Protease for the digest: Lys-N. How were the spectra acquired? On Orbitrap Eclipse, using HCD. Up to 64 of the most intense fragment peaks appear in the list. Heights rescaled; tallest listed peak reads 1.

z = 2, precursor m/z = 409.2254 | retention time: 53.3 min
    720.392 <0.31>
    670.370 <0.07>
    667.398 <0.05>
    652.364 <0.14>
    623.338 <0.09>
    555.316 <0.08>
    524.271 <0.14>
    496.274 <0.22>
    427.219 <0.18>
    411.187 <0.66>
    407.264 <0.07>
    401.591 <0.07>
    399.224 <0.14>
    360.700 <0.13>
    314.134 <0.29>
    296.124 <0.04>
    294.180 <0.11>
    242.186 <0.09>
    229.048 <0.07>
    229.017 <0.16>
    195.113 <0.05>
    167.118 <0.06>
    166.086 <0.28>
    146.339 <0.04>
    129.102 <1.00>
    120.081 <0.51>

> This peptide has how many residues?
It contains 7 residues.

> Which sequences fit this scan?
PPTDLKF (confidence 99%)

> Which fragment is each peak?
166.086 y1 | 294.180 y2 | 407.264 y3 | 623.338 y5 | 720.392 y6 | 360.700 y6++ | 195.113 b2 | 411.187 b4 | 524.271 b5 | 652.364 b6 | 167.118 a2 | 496.274 a5 | 242.186 LK internal | 296.124 PTD-H2O internal | 314.134 PTD internal | 427.219 PTDL internal | 555.316 PTDLK internal | 120.081 Imm-F

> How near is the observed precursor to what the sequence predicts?
m/z (calc) = 409.2264; error = -2.3 ppm.

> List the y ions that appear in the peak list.
y1, y2, y3, y5 and y6.